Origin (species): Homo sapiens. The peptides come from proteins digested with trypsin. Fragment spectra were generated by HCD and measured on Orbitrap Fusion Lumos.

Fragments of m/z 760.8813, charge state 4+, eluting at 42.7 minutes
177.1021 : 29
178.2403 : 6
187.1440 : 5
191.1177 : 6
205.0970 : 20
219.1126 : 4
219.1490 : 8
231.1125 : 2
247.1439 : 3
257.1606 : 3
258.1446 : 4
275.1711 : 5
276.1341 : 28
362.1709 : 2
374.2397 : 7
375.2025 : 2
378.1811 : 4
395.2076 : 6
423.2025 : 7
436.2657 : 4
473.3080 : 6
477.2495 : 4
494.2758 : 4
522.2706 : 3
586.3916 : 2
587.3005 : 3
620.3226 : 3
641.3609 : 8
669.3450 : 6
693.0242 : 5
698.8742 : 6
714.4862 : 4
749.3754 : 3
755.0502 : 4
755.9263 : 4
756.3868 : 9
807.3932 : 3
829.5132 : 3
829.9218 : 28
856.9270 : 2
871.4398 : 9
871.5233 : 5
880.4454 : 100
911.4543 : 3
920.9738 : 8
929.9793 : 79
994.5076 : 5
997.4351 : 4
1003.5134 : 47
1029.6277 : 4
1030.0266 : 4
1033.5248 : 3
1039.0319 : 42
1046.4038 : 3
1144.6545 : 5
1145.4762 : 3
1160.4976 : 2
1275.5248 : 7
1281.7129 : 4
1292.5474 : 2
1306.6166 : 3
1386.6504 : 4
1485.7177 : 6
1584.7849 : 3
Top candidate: no peptide assigned
Precursor neutral mass: 3039.496 Da